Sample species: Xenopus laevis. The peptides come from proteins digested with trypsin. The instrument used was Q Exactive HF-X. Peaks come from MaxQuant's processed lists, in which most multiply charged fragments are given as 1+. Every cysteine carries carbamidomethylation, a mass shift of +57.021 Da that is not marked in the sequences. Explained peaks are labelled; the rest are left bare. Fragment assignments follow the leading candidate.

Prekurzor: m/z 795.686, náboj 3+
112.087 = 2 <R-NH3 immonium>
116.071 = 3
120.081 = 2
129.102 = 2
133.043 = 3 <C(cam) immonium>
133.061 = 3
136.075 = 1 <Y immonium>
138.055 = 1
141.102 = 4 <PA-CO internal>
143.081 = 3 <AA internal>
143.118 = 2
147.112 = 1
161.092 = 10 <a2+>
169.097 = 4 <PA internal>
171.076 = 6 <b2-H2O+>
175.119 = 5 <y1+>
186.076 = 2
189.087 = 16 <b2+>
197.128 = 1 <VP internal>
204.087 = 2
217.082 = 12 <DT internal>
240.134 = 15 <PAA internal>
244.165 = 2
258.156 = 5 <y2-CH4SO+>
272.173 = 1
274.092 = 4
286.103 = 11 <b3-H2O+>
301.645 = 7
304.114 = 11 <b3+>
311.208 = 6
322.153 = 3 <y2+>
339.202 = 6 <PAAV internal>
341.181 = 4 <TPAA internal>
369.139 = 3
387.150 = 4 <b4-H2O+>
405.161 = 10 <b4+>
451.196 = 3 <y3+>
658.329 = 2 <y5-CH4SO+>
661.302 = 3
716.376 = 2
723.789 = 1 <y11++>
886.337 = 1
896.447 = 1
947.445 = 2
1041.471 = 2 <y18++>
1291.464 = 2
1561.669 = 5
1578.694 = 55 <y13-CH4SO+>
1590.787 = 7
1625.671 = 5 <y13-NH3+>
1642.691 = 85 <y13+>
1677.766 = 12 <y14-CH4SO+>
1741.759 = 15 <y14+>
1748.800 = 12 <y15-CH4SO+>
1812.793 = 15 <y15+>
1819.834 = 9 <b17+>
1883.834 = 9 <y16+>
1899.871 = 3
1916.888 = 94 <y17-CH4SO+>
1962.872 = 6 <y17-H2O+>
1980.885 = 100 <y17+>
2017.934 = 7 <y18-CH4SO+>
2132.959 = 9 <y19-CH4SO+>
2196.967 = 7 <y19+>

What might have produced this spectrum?
TSDTPAAVPVACYQSDRDEM(ox)R [high]

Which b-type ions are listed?
b2, b3, b4 and b17.